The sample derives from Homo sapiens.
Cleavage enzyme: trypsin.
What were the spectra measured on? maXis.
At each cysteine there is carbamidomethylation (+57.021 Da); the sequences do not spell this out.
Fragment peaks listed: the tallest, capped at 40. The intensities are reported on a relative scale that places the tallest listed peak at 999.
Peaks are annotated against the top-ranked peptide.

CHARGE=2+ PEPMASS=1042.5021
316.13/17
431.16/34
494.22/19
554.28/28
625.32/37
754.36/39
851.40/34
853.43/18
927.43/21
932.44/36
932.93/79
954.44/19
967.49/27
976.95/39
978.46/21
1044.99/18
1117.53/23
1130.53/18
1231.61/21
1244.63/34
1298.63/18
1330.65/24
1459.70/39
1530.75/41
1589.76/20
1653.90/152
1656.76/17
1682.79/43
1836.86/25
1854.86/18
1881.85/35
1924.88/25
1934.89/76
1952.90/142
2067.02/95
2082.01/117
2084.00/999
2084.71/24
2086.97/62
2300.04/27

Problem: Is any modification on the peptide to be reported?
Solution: No modification to report.

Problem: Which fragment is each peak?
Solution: 554.28 -> y5, 625.32 -> y6 +A, 754.36 -> y7 +E, 853.43 -> y8 +V, 967.49 -> y9 +N, 1130.53 -> y10 +Y, 316.13 -> b2 +WE, 431.16 -> b3 +D, 1117.53 -> b9, 1330.65 -> b11 +NV, 1459.70 -> b12 +E, 1530.75 -> b13 +A, 1881.85 -> b16 +TSY, 1952.90 -> b17 +A, 976.95 -> b17^2, 851.40 -> b15-NH3^2, 932.44 -> b16-H2O^2, 932.93 -> b16-NH3^2, 1934.89 -> b17-H2O, 2084.00 -> parent

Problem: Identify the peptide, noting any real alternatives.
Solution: WEDPGKQLYNVEATSYAL (high)

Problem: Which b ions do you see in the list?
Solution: b2, b3, b9, b11, b12, b13, b16 and b17.